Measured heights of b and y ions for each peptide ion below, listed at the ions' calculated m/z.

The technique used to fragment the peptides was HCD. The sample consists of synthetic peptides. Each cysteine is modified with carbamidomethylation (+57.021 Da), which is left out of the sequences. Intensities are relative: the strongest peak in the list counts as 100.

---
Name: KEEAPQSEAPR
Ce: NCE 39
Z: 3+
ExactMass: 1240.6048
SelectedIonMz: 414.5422
mz: [175.119, 258.145, 272.172, 343.209, 387.187, 458.225, 472.251, 555.277, 559.283]
relInt: [100.0, 18.0, 57.0, 60.0, 17.0, 53.0, 17.0, 5.0, 72.0]
ion: ["y1", "b2", "y2", "y3", "b3", "b4", "y4", "b5", "y5"]

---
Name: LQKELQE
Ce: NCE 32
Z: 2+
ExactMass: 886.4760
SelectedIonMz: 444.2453
mz: [148.060, 242.150, 276.119, 306.689, 370.245, 389.203, 499.287, 518.246, 612.372, 646.341, 774.399]
relInt: [71.0, 65.0, 19.0, 8.0, 5.0, 14.0, 59.0, 5.0, 14.0, 100.0, 33.0]
ion: ["y1", "b2", "y2", "b5^2", "b3", "y3", "b4", "y4", "b5", "y5", "y6"]

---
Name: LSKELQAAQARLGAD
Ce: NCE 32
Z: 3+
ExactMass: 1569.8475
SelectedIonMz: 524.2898
mz: [134.045, 201.123, 205.082, 262.103, 286.176, 329.218, 350.205, 365.696, 375.187, 385.724, 401.214, 421.243, 458.261, 485.272, 531.289, 571.345, 598.841, 602.326, 655.383, 683.894, 685.873, 699.404, 719.412, 729.389, 730.384, 770.441, 801.421, 841.478, 872.458, 1000.517, 1113.601, 1242.644]
relInt: [21.0, 9.0, 7.0, 2.0, 1.0, 4.0, 15.0, 4.0, 3.0, 15.0, 4.0, 4.0, 13.0, 1.0, 16.0, 10.0, 6.0, 77.0, 1.0, 4.0, 8.0, 12.0, 3.0, 20.0, 100.0, 16.0, 40.0, 5.0, 29.0, 3.0, 2.0, 2.0]
ion: ["y1", "b2", "y2", "y3", "b5^2", "b3", "b6^2", "y7^2", "y4", "b7^2", "y8^2", "b8^2", "b4", "b9^2", "y5", "b5", "b11^2", "y6", "b12^2", "b13^2", "y13^2", "b6", "b14^2", "y14^2", "y7", "b7", "y8", "b8", "y9", "y10", "y11", "y12"]

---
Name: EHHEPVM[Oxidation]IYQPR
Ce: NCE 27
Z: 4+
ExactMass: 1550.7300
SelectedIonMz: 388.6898
mz: [136.589, 175.119, 267.109, 272.172, 282.150, 292.794, 315.635, 365.169, 400.230, 404.168, 438.687, 495.229, 533.210, 563.294, 576.761, 630.263, 676.378, 729.331, 876.367, 989.451]
relInt: [4.0, 28.0, 5.0, 70.0, 1.0, 3.0, 5.0, 34.0, 60.0, 4.0, 100.0, 29.0, 10.0, 19.0, 1.0, 2.0, 3.0, 11.0, 14.0, 3.0]
ion: ["y2^2", "y1", "b2", "y2", "y4^2", "b7^3", "b5^2", "b6^2", "y3", "b3", "b7^2", "b8^2", "b4", "y4", "b9^2", "b5", "y5", "b6", "b7", "b8"]

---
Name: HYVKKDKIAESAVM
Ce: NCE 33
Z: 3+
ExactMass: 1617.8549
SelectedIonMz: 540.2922
mz: [150.058, 249.127, 301.130, 400.198, 450.259, 506.801, 528.293, 542.319, 606.840, 610.339, 650.356, 656.388, 685.875, 735.409, 771.415, 899.510, 1012.594]
relInt: [70.0, 16.0, 34.0, 8.0, 1.0, 5.0, 4.0, 8.0, 13.0, 2.0, 12.0, 4.0, 100.0, 32.0, 2.0, 2.0, 2.0]
ion: ["y1", "y2", "b2", "b3", "b7^2", "b8^2", "b4", "b9^2", "b10^2", "y11^2", "b11^2", "b5", "b12^2", "b13^2", "b6", "b7", "b8"]

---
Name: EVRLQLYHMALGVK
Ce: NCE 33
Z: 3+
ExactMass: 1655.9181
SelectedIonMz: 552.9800
mz: [147.113, 229.118, 246.181, 303.203, 313.685, 370.227, 378.215, 385.219, 416.287, 451.758, 459.747, 487.324, 498.303, 516.289, 520.288, 580.318, 585.808, 618.364, 621.327, 626.362, 636.860, 677.869, 706.379, 714.911, 739.446, 755.423, 755.914, 764.445, 902.509, 918.487, 1031.571, 1039.568, 1170.609]
relInt: [53.0, 2.0, 8.0, 14.0, 7.0, 6.0, 40.0, 3.0, 14.0, 2.0, 9.0, 30.0, 6.0, 3.0, 100.0, 1.0, 67.0, 60.0, 86.0, 35.0, 3.0, 21.0, 65.0, 4.0, 52.0, 43.0, 6.0, 2.0, 69.0, 10.0, 3.0, 9.0, 1.0]
ion: ["y1", "b2", "y2", "y3", "b5^2", "b6^2", "y7^2", "b3", "y4", "b7^2", "y8^2", "y5", "b4", "y9^2", "b8^2", "y10^2", "b9^2", "y6", "b10^2", "b5", "y11^2", "b11^2", "b12^2", "y12^2", "b6", "y7", "b13^2", "y13^2", "b7", "y8", "y9", "b8", "b9"]

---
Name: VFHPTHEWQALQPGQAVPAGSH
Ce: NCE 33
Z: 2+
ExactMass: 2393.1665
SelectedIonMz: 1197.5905
mz: [156.077, 243.109, 300.130, 371.167, 384.203, 468.220, 567.289, 582.303, 638.326, 673.836, 719.362, 737.865, 823.406, 848.405, 914.450, 920.458, 1034.484, 1074.522, 1162.543, 1232.638, 1233.580, 1346.664, 1474.723, 1756.855, 1827.893, 1926.961]
relInt: [21.0, 7.0, 13.0, 5.0, 18.0, 100.0, 7.0, 3.0, 4.0, 1.0, 4.0, 3.0, 2.0, 11.0, 1.0, 22.0, 5.0, 1.0, 8.0, 1.0, 8.0, 11.0, 21.0, 2.0, 3.0, 3.0]
ion: ["y1", "y2", "y3", "y4", "b3", "y5", "y6", "b5", "y7", "b11^2", "b6", "b12^2", "y9", "b7", "b16^2", "y10", "b8", "y20^2", "b9", "y13", "b10", "b11", "b12", "b15", "b16", "b17"]

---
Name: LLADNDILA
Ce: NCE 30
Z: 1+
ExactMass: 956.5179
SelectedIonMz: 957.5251
mz: [203.139, 227.175, 298.213, 413.239, 527.282, 642.309, 755.393]
relInt: [4.0, 45.0, 16.0, 23.0, 11.0, 100.0, 30.0]
ion: ["y2", "b2", "b3", "b4", "b5", "b6", "b7"]

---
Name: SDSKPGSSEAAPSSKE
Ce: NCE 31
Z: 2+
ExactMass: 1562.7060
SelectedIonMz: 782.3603
mz: [203.066, 276.155, 290.098, 363.187, 418.193, 547.272, 573.767, 618.309, 637.815, 681.331, 689.346, 875.374, 905.421, 1017.448, 1049.475, 1146.527, 1201.533]
relInt: [4.7, 14.0, 4.7, 7.0, 7.0, 48.8, 11.6, 9.3, 11.6, 27.9, 4.7, 4.7, 4.7, 32.6, 7.0, 100.0, 2.3]
ion: ["b2", "y2", "b3", "y3", "b4", "y5", "y12^2", "y6", "y13^2", "y14^2", "y7", "b9", "y9", "b11", "y11", "y12", "b13"]

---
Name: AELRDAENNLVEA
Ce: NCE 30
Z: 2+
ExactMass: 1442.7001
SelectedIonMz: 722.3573
mz: [201.087, 219.098, 318.166, 450.215, 470.272, 507.236, 563.778, 585.299, 613.312, 656.336, 785.379, 899.422, 1013.465, 1126.549, 1130.544, 1225.617, 1243.628]
relInt: [100.0, 17.0, 12.0, 9.0, 3.0, 88.0, 44.0, 5.0, 2.0, 4.0, 15.0, 21.0, 76.0, 61.0, 5.0, 45.0, 2.0]
ion: ["b2", "y2", "y3", "b8^2", "b4", "b9^2", "b10^2", "b5", "b11^2", "b6", "b7", "b8", "b9", "b10", "y10", "b11", "y11"]

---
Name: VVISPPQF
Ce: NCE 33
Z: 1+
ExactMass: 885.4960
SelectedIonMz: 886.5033
mz: [199.144, 294.145, 312.228, 391.198, 399.260, 488.250, 496.313, 575.282]
relInt: [4.0, 2.0, 1.0, 21.0, 2.0, 100.0, 1.0, 8.0]
ion: ["b2", "y2", "b3", "y3", "b4", "y4", "b5", "y5"]

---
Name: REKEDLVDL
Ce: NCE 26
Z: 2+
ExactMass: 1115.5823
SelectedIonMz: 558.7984
mz: [132.102, 247.129, 286.151, 329.661, 346.197, 386.203, 414.246, 435.738, 459.281, 493.251, 543.289, 658.315, 771.400, 870.468, 985.495]
relInt: [5.0, 30.0, 2.0, 3.0, 4.0, 14.0, 2.0, 42.0, 1.0, 100.0, 5.0, 16.0, 20.0, 33.0, 6.0]
ion: ["y1", "y2", "b2", "b5^2", "y3", "b6^2", "b3", "b7^2", "y4", "b8^2", "b4", "b5", "b6", "b7", "b8"]